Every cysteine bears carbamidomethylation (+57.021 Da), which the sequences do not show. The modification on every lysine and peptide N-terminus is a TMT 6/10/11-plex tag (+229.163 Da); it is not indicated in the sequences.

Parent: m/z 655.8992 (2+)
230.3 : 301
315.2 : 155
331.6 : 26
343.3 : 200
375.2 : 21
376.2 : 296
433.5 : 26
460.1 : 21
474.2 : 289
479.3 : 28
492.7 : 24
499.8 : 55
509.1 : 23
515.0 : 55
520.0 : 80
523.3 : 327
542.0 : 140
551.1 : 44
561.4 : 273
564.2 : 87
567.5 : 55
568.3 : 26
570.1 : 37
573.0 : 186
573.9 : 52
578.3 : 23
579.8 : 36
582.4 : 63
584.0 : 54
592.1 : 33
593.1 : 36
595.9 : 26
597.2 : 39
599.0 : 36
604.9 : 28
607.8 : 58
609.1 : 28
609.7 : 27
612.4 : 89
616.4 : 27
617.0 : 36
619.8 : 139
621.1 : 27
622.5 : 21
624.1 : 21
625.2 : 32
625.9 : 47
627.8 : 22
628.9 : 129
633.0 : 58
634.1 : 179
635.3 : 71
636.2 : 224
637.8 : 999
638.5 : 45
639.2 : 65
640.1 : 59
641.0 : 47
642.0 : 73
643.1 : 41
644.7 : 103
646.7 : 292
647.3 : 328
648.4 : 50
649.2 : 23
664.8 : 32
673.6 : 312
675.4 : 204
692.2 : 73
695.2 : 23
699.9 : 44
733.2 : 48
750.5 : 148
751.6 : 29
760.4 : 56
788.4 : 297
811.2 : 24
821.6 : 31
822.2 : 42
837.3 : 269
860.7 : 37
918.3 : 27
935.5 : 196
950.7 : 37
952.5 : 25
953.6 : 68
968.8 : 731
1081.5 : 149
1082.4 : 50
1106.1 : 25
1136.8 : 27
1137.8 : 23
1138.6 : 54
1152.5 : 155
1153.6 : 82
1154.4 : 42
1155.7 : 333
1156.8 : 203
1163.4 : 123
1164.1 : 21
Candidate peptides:
  IMSNLFK (leaning, 80%)
  other (doubtful, 20%)
Observed mass: 1309.784 Da
Peak identities: 376.2: y1; 523.3: y2; 750.5: y4; 837.3: y5; 343.3: b1; 474.2: b2; 561.4: b3; 675.4: b4; 788.4: b5; 935.5: b6; 315.2: a1; 760.4: a5; 647.3: precursor-H2O^2; 751.6: y4 isotope

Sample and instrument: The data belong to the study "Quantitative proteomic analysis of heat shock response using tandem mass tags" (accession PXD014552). The biological source of the sample is Saccharomyces cerevisiae. Recorded for this sample: run type: fraction series; method: TMT 2-plex, multinotch SPS-MS3, Orbitrap Fusion; fraction: super-fraction 9. Fragment m/z values are accurate only to about 0.5.